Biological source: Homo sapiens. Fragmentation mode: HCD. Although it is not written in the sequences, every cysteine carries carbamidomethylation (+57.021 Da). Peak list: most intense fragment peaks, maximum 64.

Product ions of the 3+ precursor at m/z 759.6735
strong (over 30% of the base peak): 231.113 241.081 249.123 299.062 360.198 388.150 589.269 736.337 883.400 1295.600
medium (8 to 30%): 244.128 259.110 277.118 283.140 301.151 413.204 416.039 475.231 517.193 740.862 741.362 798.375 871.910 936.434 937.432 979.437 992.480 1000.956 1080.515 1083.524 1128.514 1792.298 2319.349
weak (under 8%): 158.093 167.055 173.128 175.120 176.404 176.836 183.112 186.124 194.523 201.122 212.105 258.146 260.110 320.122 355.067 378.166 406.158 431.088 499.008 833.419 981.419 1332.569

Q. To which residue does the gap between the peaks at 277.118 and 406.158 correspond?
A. The separation is 129.040, consistent with glutamate (E) at residue mass 129.043.

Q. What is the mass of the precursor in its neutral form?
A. Neutral mass = 3 × (m/z − 1.00728) = 2275.999 Da.

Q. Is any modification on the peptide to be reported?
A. Reportable modification: yes; deamidation on N6.

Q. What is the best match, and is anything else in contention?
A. {"EFEEFN[Deamidated]GKPDSLFFNDGQR": 0.99}

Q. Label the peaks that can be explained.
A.
y1-NH3: 158.09
internal-SL-CO: 173.13
y1: 175.12
internal-SL-H2O: 183.11
internal-GK: 186.12
internal-SL: 201.12
a2: 249.12
b2-H2O: 259.11
b2: 277.12
internal-N[Deamidated]GK: 301.15
internal-FN[Deamidated]G: 320.12
y3: 360.20
a3: 378.17
b3-H2O: 388.15
b3: 406.16
internal-PDSL: 413.20
y4: 475.23
b4-H2O: 517.19
y5: 589.27
y6: 736.34
y13^2: 740.86
y13^2 isotope: 741.36
y14^2: 798.38
y15^2: 871.91
y7: 883.40
y16^2: 936.43
y17^2: 1000.96
y9: 1083.52
y11: 1295.60

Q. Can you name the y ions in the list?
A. y1, y3, y4, y5, y6, y7, y9, y11, y13, y14, y15, y16 and y17.